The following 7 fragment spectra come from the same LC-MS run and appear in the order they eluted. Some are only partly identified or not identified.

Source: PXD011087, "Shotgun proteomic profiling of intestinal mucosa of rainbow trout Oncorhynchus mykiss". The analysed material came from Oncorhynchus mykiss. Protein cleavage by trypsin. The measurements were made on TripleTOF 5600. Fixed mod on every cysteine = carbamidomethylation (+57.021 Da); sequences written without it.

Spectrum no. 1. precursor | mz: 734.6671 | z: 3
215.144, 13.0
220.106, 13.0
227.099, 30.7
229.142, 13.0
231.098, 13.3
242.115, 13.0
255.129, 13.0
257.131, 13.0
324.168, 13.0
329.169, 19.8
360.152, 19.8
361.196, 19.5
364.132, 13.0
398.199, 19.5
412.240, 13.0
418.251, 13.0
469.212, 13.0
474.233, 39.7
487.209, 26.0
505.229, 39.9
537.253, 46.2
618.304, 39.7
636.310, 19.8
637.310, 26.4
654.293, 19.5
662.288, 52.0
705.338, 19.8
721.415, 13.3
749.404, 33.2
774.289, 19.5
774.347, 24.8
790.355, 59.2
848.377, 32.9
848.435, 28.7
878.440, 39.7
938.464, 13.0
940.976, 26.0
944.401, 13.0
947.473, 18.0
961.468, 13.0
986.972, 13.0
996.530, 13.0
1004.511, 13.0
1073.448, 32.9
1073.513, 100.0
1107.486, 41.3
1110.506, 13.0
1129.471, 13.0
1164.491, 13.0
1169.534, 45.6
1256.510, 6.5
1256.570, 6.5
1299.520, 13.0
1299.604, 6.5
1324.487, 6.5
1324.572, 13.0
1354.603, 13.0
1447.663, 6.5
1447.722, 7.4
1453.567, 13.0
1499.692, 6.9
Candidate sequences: {"VHSPSGALEGCCVTELDQDK": "90%"}
Mass error: +3.0 ppm
Matched intensity: 27%
Annotation:
215.144, 13.0 = none
220.106, 13.0 = none
227.099, 30.7 = none
229.142, 13.0 = none
231.098, 13.3 = none
242.115, 13.0 = PSG internal
255.129, 13.0 = none
257.131, 13.0 = none
324.168, 13.0 = b3
329.169, 19.8 = none
360.152, 19.8 = none
361.196, 19.5 = none
364.132, 13.0 = none
398.199, 19.5 = none
412.240, 13.0 = none
418.251, 13.0 = none
469.212, 13.0 = none
474.233, 39.7 = y8++
487.209, 26.0 = y4-H2O
505.229, 39.9 = y4
537.253, 46.2 = none
618.304, 39.7 = y5
636.310, 19.8 = b7
637.310, 26.4 = none
654.293, 19.5 = none
662.288, 52.0 = none
705.338, 19.8 = none
721.415, 13.3 = none
749.404, 33.2 = b8
774.289, 19.5 = none
774.347, 24.8 = none
790.355, 59.2 = none
848.377, 32.9 = none
848.435, 28.7 = none
878.440, 39.7 = b9
938.464, 13.0 = none
940.976, 26.0 = none
944.401, 13.0 = none
947.473, 18.0 = y8
961.468, 13.0 = none
986.972, 13.0 = none
996.530, 13.0 = none
1004.511, 13.0 = none
1073.448, 32.9 = none
1073.513, 100.0 = none
1107.486, 41.3 = y9
1110.506, 13.0 = none
1129.471, 13.0 = none
1164.491, 13.0 = none
1169.534, 45.6 = none
1256.510, 6.5 = none
1256.570, 6.5 = none
1299.520, 13.0 = none
1299.604, 6.5 = none
1324.487, 6.5 = none
1324.572, 13.0 = y11
1354.603, 13.0 = b13
1447.663, 6.5 = none
1447.722, 7.4 = none
1453.567, 13.0 = y12
1499.692, 6.9 = none

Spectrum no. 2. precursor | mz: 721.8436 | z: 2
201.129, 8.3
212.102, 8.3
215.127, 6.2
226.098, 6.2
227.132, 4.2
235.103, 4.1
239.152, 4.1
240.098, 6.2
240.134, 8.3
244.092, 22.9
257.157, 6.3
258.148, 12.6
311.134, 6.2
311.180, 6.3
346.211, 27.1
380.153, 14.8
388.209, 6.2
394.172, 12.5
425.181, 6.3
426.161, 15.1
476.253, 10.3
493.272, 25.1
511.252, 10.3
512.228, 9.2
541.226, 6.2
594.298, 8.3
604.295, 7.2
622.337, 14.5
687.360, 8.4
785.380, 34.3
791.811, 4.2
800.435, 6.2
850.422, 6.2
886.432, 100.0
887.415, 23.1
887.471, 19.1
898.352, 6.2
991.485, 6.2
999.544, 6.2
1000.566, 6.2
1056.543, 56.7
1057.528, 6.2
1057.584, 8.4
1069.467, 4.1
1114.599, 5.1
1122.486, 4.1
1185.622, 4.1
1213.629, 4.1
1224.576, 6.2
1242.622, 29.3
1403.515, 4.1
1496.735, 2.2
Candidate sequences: {"EAGEGITYEFAQK": "99%"}
Mass error: +0.1 ppm
Matched intensity: 54%
Annotation:
201.129, 8.3 = none
212.102, 8.3 = none
215.127, 6.2 = none
226.098, 6.2 = none
227.132, 4.2 = none
235.103, 4.1 = none
239.152, 4.1 = none
240.098, 6.2 = b3-H2O
240.134, 8.3 = none
244.092, 22.9 = GEG internal
257.157, 6.3 = none
258.148, 12.6 = y2-NH3
311.134, 6.2 = none
311.180, 6.3 = none
346.211, 27.1 = y3
380.153, 14.8 = none
388.209, 6.2 = none
394.172, 12.5 = none
425.181, 6.3 = none
426.161, 15.1 = b5-H2O
476.253, 10.3 = y4-NH3
493.272, 25.1 = y4
511.252, 10.3 = none
512.228, 9.2 = none
541.226, 6.2 = none
594.298, 8.3 = none
604.295, 7.2 = none
622.337, 14.5 = none
687.360, 8.4 = none
785.380, 34.3 = y6
791.811, 4.2 = none
800.435, 6.2 = none
850.422, 6.2 = none
886.432, 100.0 = y7
887.415, 23.1 = none
887.471, 19.1 = none
898.352, 6.2 = none
991.485, 6.2 = none
999.544, 6.2 = none
1000.566, 6.2 = none
1056.543, 56.7 = y9
1057.528, 6.2 = none
1057.584, 8.4 = none
1069.467, 4.1 = none
1114.599, 5.1 = none
1122.486, 4.1 = none
1185.622, 4.1 = none
1213.629, 4.1 = none
1224.576, 6.2 = y11-H2O
1242.622, 29.3 = y11
1403.515, 4.1 = none
1496.735, 2.2 = none

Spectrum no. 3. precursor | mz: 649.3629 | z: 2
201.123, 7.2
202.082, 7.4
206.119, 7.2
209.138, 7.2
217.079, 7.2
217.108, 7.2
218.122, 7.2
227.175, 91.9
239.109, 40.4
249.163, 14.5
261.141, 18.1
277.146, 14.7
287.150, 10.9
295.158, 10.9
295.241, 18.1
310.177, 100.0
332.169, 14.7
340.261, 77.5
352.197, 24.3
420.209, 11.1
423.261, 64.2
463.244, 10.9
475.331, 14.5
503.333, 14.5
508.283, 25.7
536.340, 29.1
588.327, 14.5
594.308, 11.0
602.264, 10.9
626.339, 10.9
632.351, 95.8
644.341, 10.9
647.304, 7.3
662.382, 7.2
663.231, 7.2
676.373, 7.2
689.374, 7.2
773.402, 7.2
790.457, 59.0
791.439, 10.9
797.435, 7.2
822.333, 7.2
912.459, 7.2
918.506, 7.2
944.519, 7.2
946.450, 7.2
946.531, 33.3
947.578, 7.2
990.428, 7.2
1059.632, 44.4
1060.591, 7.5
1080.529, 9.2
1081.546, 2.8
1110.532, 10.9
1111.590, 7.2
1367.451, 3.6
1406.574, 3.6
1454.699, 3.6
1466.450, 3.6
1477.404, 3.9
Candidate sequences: {"THLGVPVFNSVK": "75%"}
Annotation:
201.123, 7.2 = none
202.082, 7.4 = none
206.119, 7.2 = none
209.138, 7.2 = none
217.079, 7.2 = none
217.108, 7.2 = none
218.122, 7.2 = none
227.175, 91.9 = none
239.109, 40.4 = b2
249.163, 14.5 = none
261.141, 18.1 = none
277.146, 14.7 = none
287.150, 10.9 = none
295.158, 10.9 = none
295.241, 18.1 = none
310.177, 100.0 = none
332.169, 14.7 = none
340.261, 77.5 = none
352.197, 24.3 = b3
420.209, 11.1 = none
423.261, 64.2 = none
463.244, 10.9 = none
475.331, 14.5 = none
503.333, 14.5 = none
508.283, 25.7 = b5
536.340, 29.1 = none
588.327, 14.5 = none
594.308, 11.0 = none
602.264, 10.9 = none
626.339, 10.9 = none
632.351, 95.8 = none
644.341, 10.9 = PVFNSV internal
647.304, 7.3 = none
662.382, 7.2 = none
663.231, 7.2 = none
676.373, 7.2 = y6-NH3
689.374, 7.2 = none
773.402, 7.2 = none
790.457, 59.0 = y7
791.439, 10.9 = none
797.435, 7.2 = none
822.333, 7.2 = none
912.459, 7.2 = none
918.506, 7.2 = none
944.519, 7.2 = none
946.450, 7.2 = none
946.531, 33.3 = y9
947.578, 7.2 = none
990.428, 7.2 = none
1059.632, 44.4 = y10
1060.591, 7.5 = none
1080.529, 9.2 = none
1081.546, 2.8 = none
1110.532, 10.9 = none
1111.590, 7.2 = none
1367.451, 3.6 = none
1406.574, 3.6 = none
1454.699, 3.6 = none
1466.450, 3.6 = none
1477.404, 3.9 = none

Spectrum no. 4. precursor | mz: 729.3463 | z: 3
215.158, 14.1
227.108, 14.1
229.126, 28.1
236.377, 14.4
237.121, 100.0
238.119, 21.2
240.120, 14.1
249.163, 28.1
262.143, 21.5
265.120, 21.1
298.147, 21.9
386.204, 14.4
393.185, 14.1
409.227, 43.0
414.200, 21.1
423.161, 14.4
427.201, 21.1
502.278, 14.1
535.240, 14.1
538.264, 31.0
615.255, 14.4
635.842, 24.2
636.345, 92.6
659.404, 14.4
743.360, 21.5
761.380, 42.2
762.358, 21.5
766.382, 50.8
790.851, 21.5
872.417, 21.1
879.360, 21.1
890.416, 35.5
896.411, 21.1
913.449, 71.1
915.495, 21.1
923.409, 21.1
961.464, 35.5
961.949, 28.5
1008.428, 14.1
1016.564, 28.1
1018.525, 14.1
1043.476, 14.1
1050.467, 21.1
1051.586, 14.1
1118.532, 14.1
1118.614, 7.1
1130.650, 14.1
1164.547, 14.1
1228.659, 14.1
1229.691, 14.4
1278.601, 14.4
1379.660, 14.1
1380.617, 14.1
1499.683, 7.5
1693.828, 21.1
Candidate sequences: {"TYLDLSNTNNHFIDEYAR": "99%"}
Mass error: +4.3 ppm
Matched intensity: 43%
Annotation:
215.158, 14.1 = none
227.108, 14.1 = none
229.126, 28.1 = y2-NH3
236.377, 14.4 = none
237.121, 100.0 = a2
238.119, 21.2 = none
240.120, 14.1 = none
249.163, 28.1 = none
262.143, 21.5 = none
265.120, 21.1 = b2
298.147, 21.9 = none
386.204, 14.4 = none
393.185, 14.1 = none
409.227, 43.0 = y3
414.200, 21.1 = none
423.161, 14.4 = none
427.201, 21.1 = none
502.278, 14.1 = none
535.240, 14.1 = none
538.264, 31.0 = y4
615.255, 14.4 = none
635.842, 24.2 = none
636.345, 92.6 = none
659.404, 14.4 = none
743.360, 21.5 = none
761.380, 42.2 = none
762.358, 21.5 = none
766.382, 50.8 = y6
790.851, 21.5 = y13++
872.417, 21.1 = none
879.360, 21.1 = none
890.416, 35.5 = b8-H2O
896.411, 21.1 = y7-NH3
913.449, 71.1 = y7
915.495, 21.1 = none
923.409, 21.1 = none
961.464, 35.5 = y16++
961.949, 28.5 = b16-H2O++
1008.428, 14.1 = none
1016.564, 28.1 = none
1018.525, 14.1 = none
1043.476, 14.1 = none
1050.467, 21.1 = none
1051.586, 14.1 = none
1118.532, 14.1 = b10-H2O
1118.614, 7.1 = none
1130.650, 14.1 = none
1164.547, 14.1 = y9
1228.659, 14.1 = none
1229.691, 14.4 = none
1278.601, 14.4 = y10
1379.660, 14.1 = y11
1380.617, 14.1 = none
1499.683, 7.5 = none
1693.828, 21.1 = y14

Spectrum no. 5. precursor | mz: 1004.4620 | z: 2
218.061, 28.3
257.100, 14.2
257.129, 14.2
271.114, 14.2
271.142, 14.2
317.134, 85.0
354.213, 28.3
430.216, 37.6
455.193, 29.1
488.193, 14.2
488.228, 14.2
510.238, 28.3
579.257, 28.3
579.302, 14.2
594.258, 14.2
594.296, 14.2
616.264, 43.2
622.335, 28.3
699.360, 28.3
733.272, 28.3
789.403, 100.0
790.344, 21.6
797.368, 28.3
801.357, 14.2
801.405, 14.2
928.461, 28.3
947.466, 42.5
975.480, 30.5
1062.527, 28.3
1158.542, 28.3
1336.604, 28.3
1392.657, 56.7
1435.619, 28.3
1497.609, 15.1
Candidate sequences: {"CGVIGEIGCSWPITDSEK": "90%"}
Mass error: +0.8 ppm
Matched intensity: 44%
Annotation:
218.061, 28.3 = b2
257.100, 14.2 = none
257.129, 14.2 = none
271.114, 14.2 = none
271.142, 14.2 = none
317.134, 85.0 = b3
354.213, 28.3 = none
430.216, 37.6 = b4
455.193, 29.1 = none
488.193, 14.2 = none
488.228, 14.2 = none
510.238, 28.3 = none
579.257, 28.3 = y5
579.302, 14.2 = none
594.258, 14.2 = none
594.296, 14.2 = none
616.264, 43.2 = b6
622.335, 28.3 = none
699.360, 28.3 = none
733.272, 28.3 = none
789.403, 100.0 = y7
790.344, 21.6 = none
797.368, 28.3 = none
801.357, 14.2 = none
801.405, 14.2 = none
928.461, 28.3 = none
947.466, 42.5 = none
975.480, 30.5 = y8
1062.527, 28.3 = y9
1158.542, 28.3 = none
1336.604, 28.3 = none
1392.657, 56.7 = y12
1435.619, 28.3 = none
1497.609, 15.1 = none

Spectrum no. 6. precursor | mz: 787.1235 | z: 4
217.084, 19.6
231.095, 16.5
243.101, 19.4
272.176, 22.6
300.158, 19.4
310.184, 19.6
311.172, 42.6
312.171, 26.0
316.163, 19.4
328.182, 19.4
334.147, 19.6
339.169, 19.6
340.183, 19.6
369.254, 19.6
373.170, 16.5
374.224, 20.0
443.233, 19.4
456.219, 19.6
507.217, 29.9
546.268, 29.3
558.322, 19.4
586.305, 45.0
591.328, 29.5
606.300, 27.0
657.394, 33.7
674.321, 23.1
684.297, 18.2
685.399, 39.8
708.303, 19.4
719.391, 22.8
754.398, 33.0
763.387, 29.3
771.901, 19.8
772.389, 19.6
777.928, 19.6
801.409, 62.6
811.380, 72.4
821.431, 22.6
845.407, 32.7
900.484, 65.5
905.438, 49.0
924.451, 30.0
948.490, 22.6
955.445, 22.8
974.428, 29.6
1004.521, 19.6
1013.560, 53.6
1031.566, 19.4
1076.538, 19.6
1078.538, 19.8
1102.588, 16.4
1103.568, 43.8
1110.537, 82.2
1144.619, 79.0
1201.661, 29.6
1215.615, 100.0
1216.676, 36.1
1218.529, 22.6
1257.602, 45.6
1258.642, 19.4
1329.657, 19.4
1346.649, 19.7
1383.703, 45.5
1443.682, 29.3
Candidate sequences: {"RIVGCVCEEDNTAVVWFWLHQGDAQR": "90%"}
Mass error: -0.3 ppm
Matched intensity: 24%
Annotation:
217.084, 19.6 = none
231.095, 16.5 = none
243.101, 19.4 = none
272.176, 22.6 = none
300.158, 19.4 = none
310.184, 19.6 = none
311.172, 42.6 = none
312.171, 26.0 = none
316.163, 19.4 = none
328.182, 19.4 = none
334.147, 19.6 = none
339.169, 19.6 = none
340.183, 19.6 = none
369.254, 19.6 = b3
373.170, 16.5 = none
374.224, 20.0 = none
443.233, 19.4 = none
456.219, 19.6 = none
507.217, 29.9 = none
546.268, 29.3 = y5
558.322, 19.4 = none
586.305, 45.0 = b5
591.328, 29.5 = none
606.300, 27.0 = none
657.394, 33.7 = none
674.321, 23.1 = y6
684.297, 18.2 = none
685.399, 39.8 = none
708.303, 19.4 = b12-H2O++
719.391, 22.8 = none
754.398, 33.0 = none
763.387, 29.3 = none
771.901, 19.8 = none
772.389, 19.6 = none
777.928, 19.6 = none
801.409, 62.6 = none
811.380, 72.4 = y7
821.431, 22.6 = y13++
845.407, 32.7 = b7
900.484, 65.5 = none
905.438, 49.0 = none
924.451, 30.0 = y8
948.490, 22.6 = none
955.445, 22.8 = none
974.428, 29.6 = none
1004.521, 19.6 = none
1013.560, 53.6 = none
1031.566, 19.4 = none
1076.538, 19.6 = none
1078.538, 19.8 = none
1102.588, 16.4 = none
1103.568, 43.8 = none
1110.537, 82.2 = y9
1144.619, 79.0 = none
1201.661, 29.6 = none
1215.615, 100.0 = none
1216.676, 36.1 = none
1218.529, 22.6 = b10
1257.602, 45.6 = y10
1258.642, 19.4 = none
1329.657, 19.4 = none
1346.649, 19.7 = none
1383.703, 45.5 = none
1443.682, 29.3 = y11

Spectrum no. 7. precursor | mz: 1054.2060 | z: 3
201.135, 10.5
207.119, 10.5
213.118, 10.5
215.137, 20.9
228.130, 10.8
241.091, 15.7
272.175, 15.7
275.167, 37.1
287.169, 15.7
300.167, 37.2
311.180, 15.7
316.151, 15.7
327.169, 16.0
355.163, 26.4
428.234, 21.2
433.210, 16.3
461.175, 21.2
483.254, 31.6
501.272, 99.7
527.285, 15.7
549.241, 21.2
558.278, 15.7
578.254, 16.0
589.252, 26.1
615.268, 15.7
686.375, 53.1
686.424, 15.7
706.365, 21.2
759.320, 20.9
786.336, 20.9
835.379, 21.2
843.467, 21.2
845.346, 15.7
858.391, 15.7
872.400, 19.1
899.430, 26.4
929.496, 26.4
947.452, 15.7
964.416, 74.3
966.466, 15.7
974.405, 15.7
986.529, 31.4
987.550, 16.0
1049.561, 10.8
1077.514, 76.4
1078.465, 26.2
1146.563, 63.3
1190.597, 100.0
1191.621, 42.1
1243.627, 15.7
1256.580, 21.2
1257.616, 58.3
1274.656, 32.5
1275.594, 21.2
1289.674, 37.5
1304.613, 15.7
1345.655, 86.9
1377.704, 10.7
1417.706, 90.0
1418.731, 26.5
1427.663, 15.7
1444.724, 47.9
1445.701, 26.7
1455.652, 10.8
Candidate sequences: {"KYDAEVEELLVQWIVAQCGSGVGKPEAGK": "99%"}
Mass error: +1.6 ppm
Matched intensity: 54%
Annotation:
201.135, 10.5 = none
207.119, 10.5 = none
213.118, 10.5 = none
215.137, 20.9 = none
228.130, 10.8 = none
241.091, 15.7 = none
272.175, 15.7 = none
275.167, 37.1 = y3
287.169, 15.7 = none
300.167, 37.2 = none
311.180, 15.7 = none
316.151, 15.7 = none
327.169, 16.0 = none
355.163, 26.4 = PEAG internal
428.234, 21.2 = none
433.210, 16.3 = none
461.175, 21.2 = none
483.254, 31.6 = y5-H2O
501.272, 99.7 = y5
527.285, 15.7 = none
549.241, 21.2 = none
558.278, 15.7 = none
578.254, 16.0 = none
589.252, 26.1 = b5-H2O
615.268, 15.7 = none
686.375, 53.1 = y7
686.424, 15.7 = none
706.365, 21.2 = none
759.320, 20.9 = none
786.336, 20.9 = none
835.379, 21.2 = b7
843.467, 21.2 = none
845.346, 15.7 = none
858.391, 15.7 = none
872.400, 19.1 = none
899.430, 26.4 = none
929.496, 26.4 = y10
947.452, 15.7 = none
964.416, 74.3 = b8
966.466, 15.7 = none
974.405, 15.7 = none
986.529, 31.4 = y11
987.550, 16.0 = none
1049.561, 10.8 = none
1077.514, 76.4 = b9
1078.465, 26.2 = none
1146.563, 63.3 = y12
1190.597, 100.0 = b10
1191.621, 42.1 = none
1243.627, 15.7 = none
1256.580, 21.2 = none
1257.616, 58.3 = b23-H2O++
1274.656, 32.5 = none
1275.594, 21.2 = none
1289.674, 37.5 = b11
1304.613, 15.7 = none
1345.655, 86.9 = y14
1377.704, 10.7 = y26++
1417.706, 90.0 = b12
1418.731, 26.5 = none
1427.663, 15.7 = none
1444.724, 47.9 = y15
1445.701, 26.7 = none
1455.652, 10.8 = none